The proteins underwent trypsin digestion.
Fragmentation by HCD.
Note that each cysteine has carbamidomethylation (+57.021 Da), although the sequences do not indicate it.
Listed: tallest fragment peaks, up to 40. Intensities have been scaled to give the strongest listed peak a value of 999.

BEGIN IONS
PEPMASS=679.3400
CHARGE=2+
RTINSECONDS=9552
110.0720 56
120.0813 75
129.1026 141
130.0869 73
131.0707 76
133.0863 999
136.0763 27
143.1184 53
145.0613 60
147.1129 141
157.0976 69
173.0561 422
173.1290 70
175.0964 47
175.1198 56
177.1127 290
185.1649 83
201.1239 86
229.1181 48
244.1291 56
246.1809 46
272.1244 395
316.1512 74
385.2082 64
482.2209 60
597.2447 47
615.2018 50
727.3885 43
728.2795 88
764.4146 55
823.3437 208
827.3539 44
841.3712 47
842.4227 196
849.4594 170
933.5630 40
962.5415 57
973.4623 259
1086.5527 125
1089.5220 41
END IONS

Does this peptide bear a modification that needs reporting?
Yes - carbamylation on the N-terminus.

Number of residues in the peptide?
11 residues long.

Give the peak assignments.
147.1129	y1 +K
246.1809	y2 +V
727.3885	y6
842.4227	y7 +D
973.4623	y8 +M
1086.5527	y9 +L
173.0561	b1 +[Carbamyl]-E
272.1244	b2 +V
385.2082	b3 +L
129.1026	y1-H2O
130.0869	y1-NH3
145.0613	a1
244.1291	a2
482.2209	int CAHL
110.0720	H immonium

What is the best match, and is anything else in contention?
[Carbamyl]-EVLMDCAHLVK, 90%

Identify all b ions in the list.
b1, b2 and b3.

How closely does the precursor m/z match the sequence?
Computed m/z 679.3338, giving +9.2 ppm error.

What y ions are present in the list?
y1, y2, y6, y7, y8 and y9.

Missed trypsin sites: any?
It has none.